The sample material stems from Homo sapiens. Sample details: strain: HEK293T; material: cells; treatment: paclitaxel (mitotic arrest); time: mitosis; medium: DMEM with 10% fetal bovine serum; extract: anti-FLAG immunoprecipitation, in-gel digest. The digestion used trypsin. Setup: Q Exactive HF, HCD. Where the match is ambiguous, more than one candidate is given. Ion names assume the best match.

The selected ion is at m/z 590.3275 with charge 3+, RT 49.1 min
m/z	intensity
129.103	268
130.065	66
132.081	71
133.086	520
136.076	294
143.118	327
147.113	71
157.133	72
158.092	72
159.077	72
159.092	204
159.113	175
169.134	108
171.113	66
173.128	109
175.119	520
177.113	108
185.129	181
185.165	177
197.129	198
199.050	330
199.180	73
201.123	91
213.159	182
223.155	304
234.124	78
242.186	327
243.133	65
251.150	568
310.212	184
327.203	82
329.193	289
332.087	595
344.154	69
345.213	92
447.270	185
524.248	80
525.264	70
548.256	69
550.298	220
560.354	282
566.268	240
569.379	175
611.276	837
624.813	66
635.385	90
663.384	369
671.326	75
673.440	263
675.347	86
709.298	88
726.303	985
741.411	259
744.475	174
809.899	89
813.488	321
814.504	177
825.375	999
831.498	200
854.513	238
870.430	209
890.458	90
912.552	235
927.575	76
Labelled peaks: 175.119 (y1+ +R); 524.248 (y3+ +YE[+57.0215]); 611.276 (y4+ +S); 726.303 (y5+ +D); 825.375 (y6+ +V); 251.150 (b2+ +LH); 447.270 (b4+ +PV); 560.354 (b5+ +I); 673.440 (b6+ +L); 744.475 (b7+ +A); 831.498 (b8+ +S); 158.092 (y1-NH3+); 344.154 (y2-NH3+); 813.488 (b8-H2O+); 223.155 (a2+); 157.133 (int LA-CO); 159.077 (int AS); 169.134 (int PV-CO); 173.128 (int SI-CO); 185.129 (int LA); 185.165 (int VI-CO); 197.129 (int PV); 201.123 (int SI); 213.159 (int VI); 310.212 (int PVI); 136.076 (immonium Y)
Best hit: LHPVILASIVDSYE[+57.0215]R
Probability: 0.75
Measured neutral mass: 1767.961 Da